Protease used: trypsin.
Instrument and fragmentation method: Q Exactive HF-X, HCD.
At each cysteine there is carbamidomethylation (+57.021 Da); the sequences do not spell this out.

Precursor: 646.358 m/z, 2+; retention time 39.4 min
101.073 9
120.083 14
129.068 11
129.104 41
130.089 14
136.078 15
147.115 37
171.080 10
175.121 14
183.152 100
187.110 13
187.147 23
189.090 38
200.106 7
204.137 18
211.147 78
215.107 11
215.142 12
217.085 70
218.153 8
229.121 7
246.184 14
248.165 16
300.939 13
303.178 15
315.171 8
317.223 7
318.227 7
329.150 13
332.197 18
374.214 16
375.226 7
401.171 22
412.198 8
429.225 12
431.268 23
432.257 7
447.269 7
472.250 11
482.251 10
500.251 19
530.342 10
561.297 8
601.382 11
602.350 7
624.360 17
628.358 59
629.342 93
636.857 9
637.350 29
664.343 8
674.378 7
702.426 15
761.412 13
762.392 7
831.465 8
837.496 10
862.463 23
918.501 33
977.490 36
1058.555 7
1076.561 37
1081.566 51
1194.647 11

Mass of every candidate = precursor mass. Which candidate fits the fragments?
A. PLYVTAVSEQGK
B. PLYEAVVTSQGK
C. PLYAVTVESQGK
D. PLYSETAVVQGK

PLYSETAVVQGK, choice D.

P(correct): 0.99
Matched peaks:
* 101.07 = imm. Q
* 129.10 = y1-H2O
* 130.09 = y1-NH3
* 136.08 = imm. Y
* 147.12 = y1
* 183.15 = a2
* 187.11 = y2-NH3
* 204.14 = y2
* 211.15 = b2
* 315.17 = y3-NH3
* 332.20 = y3
* 374.21 = b3
* 431.27 = y4
* 530.34 = y5
* 637.35 = prec-H2O²⁺
* 702.43 = y7
* 831.47 = y8
* 918.50 = y9
* 1081.57 = y10
* 1194.65 = y11